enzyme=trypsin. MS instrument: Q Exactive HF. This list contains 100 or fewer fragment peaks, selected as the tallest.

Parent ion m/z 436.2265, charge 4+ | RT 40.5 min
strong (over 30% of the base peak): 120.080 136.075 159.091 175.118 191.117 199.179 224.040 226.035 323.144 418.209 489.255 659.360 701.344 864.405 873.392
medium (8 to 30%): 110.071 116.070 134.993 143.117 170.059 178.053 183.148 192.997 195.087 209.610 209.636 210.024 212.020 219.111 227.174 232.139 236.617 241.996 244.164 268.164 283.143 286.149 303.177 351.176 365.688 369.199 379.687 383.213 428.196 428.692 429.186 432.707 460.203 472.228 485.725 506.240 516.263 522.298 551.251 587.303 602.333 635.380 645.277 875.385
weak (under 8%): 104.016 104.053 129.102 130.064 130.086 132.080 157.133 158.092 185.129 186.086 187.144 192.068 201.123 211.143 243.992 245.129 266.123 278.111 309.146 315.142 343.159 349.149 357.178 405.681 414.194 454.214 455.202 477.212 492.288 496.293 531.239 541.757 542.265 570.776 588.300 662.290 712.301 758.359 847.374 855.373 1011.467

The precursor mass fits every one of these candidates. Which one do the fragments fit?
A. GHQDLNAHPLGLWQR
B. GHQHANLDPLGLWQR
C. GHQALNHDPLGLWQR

The answer is B, GHQHANLDPLGLWQR. Matched fragment ions of the b and y series: 13 for A, 18 for B and 14 for C.

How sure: 99%
Matched peaks: y1 = 175.12 | y2 = 303.18 | y3 = 489.26 | y3++ = 245.13 | y4 = 602.33 | y5 = 659.36 | b2 = 195.09 | b3 = 323.14 | b4 = 460.20 | b5 = 531.24 | b5++ = 266.12 | b6 = 645.28 | b7 = 758.36 | b7++ = 379.69 | b8 = 873.39 | b9++ = 485.73 | b10++ = 542.27 | b11++ = 570.78 | y1-NH3 = 158.09 | y2-NH3 = 286.15 | y3-NH3 = 472.23 | y3-NH3++ = 236.62 | b8-H2O = 855.37 | b8-H2O++ = 428.20 | b8-NH3++ = 428.69 | b9-NH3++ = 477.21 | PLG internal = 268.16 | NLD internal = 343.16 | ANLD internal = 414.19 | imm H = 110.07 | imm W = 159.09
Apparently also in the isolation window: IIAFYNAFHGR (3+), giving b2 = 227.17 | y2 = 232.14 | y3 = 369.20 | y4 = 516.26 | y5 = 587.30 | y6 = 701.34 | y7 = 864.41 | y8 = 1011.47